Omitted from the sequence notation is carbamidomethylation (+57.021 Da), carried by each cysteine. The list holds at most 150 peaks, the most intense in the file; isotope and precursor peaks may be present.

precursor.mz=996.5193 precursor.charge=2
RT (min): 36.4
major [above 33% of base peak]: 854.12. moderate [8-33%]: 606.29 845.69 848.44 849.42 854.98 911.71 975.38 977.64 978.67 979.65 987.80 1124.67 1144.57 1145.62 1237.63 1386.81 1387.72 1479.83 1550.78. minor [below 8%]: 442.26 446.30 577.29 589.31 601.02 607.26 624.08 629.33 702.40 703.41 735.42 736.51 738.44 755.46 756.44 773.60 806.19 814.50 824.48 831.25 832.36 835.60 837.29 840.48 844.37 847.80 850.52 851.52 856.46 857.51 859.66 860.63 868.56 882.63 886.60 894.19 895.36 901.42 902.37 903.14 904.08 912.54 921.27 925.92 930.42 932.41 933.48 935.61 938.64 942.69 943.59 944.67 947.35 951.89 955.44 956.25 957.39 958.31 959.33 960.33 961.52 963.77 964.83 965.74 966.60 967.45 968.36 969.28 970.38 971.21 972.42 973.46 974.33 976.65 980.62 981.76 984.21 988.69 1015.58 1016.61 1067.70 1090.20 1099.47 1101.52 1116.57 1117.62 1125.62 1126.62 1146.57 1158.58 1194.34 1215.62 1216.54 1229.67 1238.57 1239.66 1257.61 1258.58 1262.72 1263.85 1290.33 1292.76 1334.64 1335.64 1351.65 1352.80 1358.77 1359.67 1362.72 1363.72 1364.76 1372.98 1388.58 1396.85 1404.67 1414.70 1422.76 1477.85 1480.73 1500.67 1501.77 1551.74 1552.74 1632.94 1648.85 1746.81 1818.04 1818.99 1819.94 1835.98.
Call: VADRAGANLFELENFVAR (0.99)
PTMs: none
Mass error: +0.8 ppm
Intensity explained: 50%
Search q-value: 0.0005
From protein: Bacterioferritin BfrB (bfrB, P9WNE5)
Location: 145-162
Taxon: Mycobacterium tuberculosis
Neutral mass: 1991.024 Da
Order taken from the database: V1-A2, F15-V16
Matched peaks: 606.29 = y(5)+, 735.42 = y(6)+, 848.44 = y(7)+, 977.64 = y(8)+, 1124.67 = y(9)+, 1237.63 = y(10)+, 1351.65 = y(11)+, 1422.76 = y(12)+, 1479.83 = y(13)+, 1550.78 = y(14)+, 854.12 = y(15)++, 911.71 = y(16)++, 442.26 = b(4)+, 755.46 = b(8)+, 868.56 = b(9)+, 1015.58 = b(10)+, 1144.57 = b(11)+, 1257.61 = b(12)+, 1386.81 = b(13)+, 1500.67 = b(14)+, 1746.81 = b(16)+, 1818.04 = b(17)+, 589.31 = y(5)-NH3+, 738.44 = b(8)-NH3+, 851.52 = b(9)-NH3+, 987.80 = precursor-H2O++, 607.26 = y(5)+ isotope, 736.51 = y(6)+ isotope, 849.42 = y(7)+ isotope, 1016.61 = b(10)+ isotope, 1125.62 = y(9)+ isotope, 1145.62 = b(11)+ isotope, 1238.57 = y(10)+ isotope, 1258.58 = b(12)+ isotope, 1352.80 = y(11)+ isotope, 1387.72 = b(13)+ isotope, 1480.73 = y(13)+ isotope, 1501.77 = b(14)+ isotope, 1551.74 = y(14)+ isotope, 1818.99 = b(17)+ isotope

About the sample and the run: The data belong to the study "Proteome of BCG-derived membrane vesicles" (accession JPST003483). The sample was obtained from Mycobacterium tuberculosis variant bovis BCG. Recorded for this sample: strain: BCG; material: membrane vesicles; extract: SDS-PAGE in-gel tryptic digest. Digestion protease: trypsin. Acquisition instrument: LTQ Orbitrap Velos Pro. MS2 resolution: low (0.5 m/z tolerance).